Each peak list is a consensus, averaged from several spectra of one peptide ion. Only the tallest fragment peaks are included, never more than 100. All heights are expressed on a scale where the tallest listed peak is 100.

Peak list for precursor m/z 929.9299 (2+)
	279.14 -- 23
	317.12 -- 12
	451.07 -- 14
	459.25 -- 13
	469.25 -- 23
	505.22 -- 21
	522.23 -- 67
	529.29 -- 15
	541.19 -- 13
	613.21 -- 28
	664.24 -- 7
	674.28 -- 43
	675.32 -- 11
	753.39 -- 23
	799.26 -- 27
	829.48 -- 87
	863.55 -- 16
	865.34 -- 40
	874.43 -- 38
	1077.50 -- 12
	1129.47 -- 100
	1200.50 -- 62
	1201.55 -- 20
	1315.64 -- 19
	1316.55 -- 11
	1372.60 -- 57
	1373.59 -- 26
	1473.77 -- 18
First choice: GGSPSTGDASPAISGDGGAAAR
Chance of being right: 90%
Mods: none
Elemental formula: C73H119N25O32
Monoisotopic mass: 1857.8453 Da
Cleavages seen: 10 of 21
Residues whose order the peaks leave open: G1-S3, P4-S5, P11-A12, I13-S14, G15-A19, A20-R22
Peak assignments: y3 317.12; y8 674.28; y10 874.43; y12^2 522.23; y13 1129.47; y14 1200.50; y15 1315.64; y16 1372.60; y17 1473.77; y19^2 829.48; b6-H2O 469.25; b10-H2O 799.26; a6 459.25; y8 M+1 675.32; y14 M+1 1201.55; y15 M+1 1316.55; y16 M+1 1373.59

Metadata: This one is from Zea mays. Fragmentation = HCD. Expect fragment mass errors of up to 0.5 m/z.